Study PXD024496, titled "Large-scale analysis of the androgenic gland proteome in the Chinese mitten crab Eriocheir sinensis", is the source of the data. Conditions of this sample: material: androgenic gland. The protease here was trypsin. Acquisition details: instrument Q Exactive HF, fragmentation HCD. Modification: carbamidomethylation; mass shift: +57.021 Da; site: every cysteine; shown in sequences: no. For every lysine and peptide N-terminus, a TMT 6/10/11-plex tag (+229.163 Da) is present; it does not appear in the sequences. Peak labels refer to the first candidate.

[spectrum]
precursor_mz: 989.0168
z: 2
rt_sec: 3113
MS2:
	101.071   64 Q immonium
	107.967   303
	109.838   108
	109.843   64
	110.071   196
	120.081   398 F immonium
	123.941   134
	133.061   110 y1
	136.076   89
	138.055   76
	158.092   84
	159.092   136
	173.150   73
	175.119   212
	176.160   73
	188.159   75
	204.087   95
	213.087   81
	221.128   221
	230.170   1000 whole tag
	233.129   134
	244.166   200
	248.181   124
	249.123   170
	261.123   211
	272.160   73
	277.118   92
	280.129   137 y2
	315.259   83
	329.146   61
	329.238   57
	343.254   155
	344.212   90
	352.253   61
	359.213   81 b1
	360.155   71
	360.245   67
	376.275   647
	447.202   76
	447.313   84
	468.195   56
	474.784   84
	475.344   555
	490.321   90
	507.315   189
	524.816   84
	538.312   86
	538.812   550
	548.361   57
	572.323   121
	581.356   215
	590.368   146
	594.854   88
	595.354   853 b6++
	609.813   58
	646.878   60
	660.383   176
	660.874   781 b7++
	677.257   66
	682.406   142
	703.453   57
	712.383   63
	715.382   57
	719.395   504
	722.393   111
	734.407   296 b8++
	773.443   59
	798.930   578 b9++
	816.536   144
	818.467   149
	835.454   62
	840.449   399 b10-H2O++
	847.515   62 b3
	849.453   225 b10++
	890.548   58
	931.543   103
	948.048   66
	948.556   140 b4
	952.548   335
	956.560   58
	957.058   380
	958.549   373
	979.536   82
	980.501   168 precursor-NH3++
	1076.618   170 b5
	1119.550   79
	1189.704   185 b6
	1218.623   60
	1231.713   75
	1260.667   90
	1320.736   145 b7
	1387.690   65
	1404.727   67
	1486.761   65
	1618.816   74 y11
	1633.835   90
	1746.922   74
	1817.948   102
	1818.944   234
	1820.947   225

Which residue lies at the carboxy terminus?
Asparagine (N).

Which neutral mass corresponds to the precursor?
Computed: 1976.019 Da. Method: (m/z − 1.00728) × 2.

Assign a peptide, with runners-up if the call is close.
EKMTQIMFETFN 0.99

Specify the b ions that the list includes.
b1, b3, b4, b5, b6, b7, b8, b9 and b10.

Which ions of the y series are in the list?
y1, y2 and y11.